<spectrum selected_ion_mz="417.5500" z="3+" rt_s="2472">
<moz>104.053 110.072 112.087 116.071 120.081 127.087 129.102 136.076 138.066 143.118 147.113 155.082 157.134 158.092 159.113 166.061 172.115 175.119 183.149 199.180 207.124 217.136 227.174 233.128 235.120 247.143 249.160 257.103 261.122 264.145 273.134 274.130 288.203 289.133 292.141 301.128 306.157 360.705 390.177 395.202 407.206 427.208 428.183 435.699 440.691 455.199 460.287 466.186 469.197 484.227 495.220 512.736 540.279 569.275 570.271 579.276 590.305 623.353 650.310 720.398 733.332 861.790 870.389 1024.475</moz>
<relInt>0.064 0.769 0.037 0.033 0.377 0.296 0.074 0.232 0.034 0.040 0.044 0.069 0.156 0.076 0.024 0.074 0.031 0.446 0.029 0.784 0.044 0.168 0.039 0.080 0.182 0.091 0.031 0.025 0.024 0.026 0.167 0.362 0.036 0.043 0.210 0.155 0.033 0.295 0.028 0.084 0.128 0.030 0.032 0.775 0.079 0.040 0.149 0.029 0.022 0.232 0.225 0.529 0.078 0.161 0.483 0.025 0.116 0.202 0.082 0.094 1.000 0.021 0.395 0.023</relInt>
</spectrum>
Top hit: LIGPHYYTMR (confidence 99%)
Calculated monoisotopic mass: 1249.6278 Da; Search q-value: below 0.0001; Protein's organism: Homo sapiens; Order not shown by the fragments: none
Identified fragments:
175.119 → y1
306.157 → y2
407.206 → y3
570.271 → y4
733.332 → y5
870.389 → y6
435.699 → y6++
484.227 → y7++
1024.475 → y8
512.736 → y8++
569.275 → y9++
227.174 → b2
158.092 → y1-NH3
289.133 → y2-NH3
390.177 → y3-NH3
199.180 → a2
127.087 → internal GP-CO
155.082 → internal GP
207.124 → internal PH-CO
235.120 → internal PH
273.134 → internal HY-CO
292.141 → internal GPH
301.128 → internal HY
428.183 → internal YYT
104.053 → immonium M
110.072 → immonium H
112.087 → immonium R-NH3
136.076 → immonium Y

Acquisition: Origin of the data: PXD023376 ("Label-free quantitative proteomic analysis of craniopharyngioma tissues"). organism=Homo sapiens. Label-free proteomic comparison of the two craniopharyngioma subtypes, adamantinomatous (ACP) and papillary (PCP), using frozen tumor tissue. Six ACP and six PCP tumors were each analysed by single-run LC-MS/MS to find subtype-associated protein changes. The sample: material: tumor tissue; clinical group: adamantinomatous craniopharyngioma. Enzyme used for proteolysis: trypsin. Spectra from Q Exactive Plus, fragmentation method HCD.